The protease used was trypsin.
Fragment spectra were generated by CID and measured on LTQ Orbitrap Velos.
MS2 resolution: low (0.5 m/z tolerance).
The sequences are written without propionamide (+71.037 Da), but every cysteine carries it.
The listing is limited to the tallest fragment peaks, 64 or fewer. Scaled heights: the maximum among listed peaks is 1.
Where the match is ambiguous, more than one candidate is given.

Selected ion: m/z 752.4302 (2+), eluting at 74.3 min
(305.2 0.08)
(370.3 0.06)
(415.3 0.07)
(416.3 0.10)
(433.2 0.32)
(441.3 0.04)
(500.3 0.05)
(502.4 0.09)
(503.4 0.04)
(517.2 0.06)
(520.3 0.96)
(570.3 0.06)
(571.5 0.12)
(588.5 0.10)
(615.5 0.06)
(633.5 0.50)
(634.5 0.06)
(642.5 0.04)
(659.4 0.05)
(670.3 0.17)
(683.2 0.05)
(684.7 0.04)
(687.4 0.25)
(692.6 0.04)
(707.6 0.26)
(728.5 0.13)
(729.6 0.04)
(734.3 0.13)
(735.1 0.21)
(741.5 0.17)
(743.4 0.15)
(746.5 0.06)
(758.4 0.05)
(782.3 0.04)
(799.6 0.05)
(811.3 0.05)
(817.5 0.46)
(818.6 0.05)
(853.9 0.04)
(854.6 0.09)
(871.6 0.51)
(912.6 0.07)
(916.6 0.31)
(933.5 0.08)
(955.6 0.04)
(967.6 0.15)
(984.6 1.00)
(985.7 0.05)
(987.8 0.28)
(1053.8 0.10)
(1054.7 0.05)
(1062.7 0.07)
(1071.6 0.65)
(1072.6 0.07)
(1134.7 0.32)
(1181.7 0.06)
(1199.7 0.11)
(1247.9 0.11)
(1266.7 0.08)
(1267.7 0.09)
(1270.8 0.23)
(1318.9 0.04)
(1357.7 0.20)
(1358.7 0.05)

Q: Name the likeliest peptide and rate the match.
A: NAALFAVALLSQASK [99%]

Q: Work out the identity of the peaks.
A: 305.2 y3, 433.2 y4, 520.3 y5, 633.5 y6, 746.5 y7, 817.5 y8, 916.6 y9, 987.8 y10, 1134.7 y11, 1247.9 y12, 1318.9 y13, 370.3 b4, 517.2 b5, 588.5 b6, 687.4 b7, 758.4 b8, 871.6 b9, 984.6 b10, 1071.6 b11, 1199.7 b12, 1270.8 b13, 1357.7 b14, 415.3 y4-H2O, 416.3 y4-NH3, 502.4 y5-H2O, 728.5 y7-H2O, 799.6 y8-H2O, 500.3 b5-NH3, 570.3 b6-H2O, 571.5 b6-NH3, 670.3 b7-NH3, 741.5 b8-NH3, 854.6 b9-NH3, 967.6 b10-NH3, 1053.8 b11-H2O, 1181.7 b12-H2O, 659.4 a7, 743.4 precursor-H2O++, 634.5 y6 isotope, 729.6 y7-H2O isotope, 818.6 y8 isotope, 985.7 b10 isotope, 1072.6 b11 isotope, 1358.7 b14 isotope

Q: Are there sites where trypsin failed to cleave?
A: Missed sites: 0.

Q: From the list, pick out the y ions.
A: y3, y4, y5, y6, y7, y8, y9, y10, y11, y12 and y13.

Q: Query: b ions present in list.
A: b4, b5, b6, b7, b8, b9, b10, b11, b12, b13 and b14.

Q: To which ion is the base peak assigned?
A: Assignment for m/z 984.6: b10, i.e. the first 10 residues (NAALFAVALL), charge 1+.